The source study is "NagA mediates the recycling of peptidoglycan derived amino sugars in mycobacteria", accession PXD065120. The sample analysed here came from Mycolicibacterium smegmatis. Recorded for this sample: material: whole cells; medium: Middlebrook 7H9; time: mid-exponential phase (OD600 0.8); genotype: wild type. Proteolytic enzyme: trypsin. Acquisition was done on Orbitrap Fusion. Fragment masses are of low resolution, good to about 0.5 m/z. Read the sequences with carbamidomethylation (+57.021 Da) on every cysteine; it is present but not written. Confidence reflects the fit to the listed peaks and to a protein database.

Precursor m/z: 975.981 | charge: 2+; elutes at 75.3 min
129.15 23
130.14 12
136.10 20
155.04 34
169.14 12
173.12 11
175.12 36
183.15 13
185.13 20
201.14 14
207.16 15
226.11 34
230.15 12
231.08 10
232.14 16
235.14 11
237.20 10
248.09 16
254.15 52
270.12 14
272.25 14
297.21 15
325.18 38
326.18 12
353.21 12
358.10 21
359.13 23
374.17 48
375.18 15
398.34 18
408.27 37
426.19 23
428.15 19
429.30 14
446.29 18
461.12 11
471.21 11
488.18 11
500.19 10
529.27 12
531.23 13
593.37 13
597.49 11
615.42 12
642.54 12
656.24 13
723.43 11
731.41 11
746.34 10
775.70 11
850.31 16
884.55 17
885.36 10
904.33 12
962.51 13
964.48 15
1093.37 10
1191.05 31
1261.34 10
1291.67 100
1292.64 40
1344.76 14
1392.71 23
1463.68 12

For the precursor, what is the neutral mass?
The neutral mass is 1949.947 Da, from (m/z − 1.00728) × 2.

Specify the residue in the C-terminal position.
R = arginine.

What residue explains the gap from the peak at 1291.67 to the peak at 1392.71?
Measured gap 101.04 versus residue mass 101.05: a match to threonine (T).

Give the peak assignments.
136.10: immonium Y
175.12: y1
207.16: a2
235.14: b2
374.17: y4
375.18: y4 isotope
471.21: y5-H2O or b5-NH3
488.18: b5
531.23: a6
746.34: y8
964.48: y10
1291.67: y13
1392.71: y14
1463.68: y15

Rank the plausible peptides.
AYPGVATPTEAFSAVDAGAR (firm)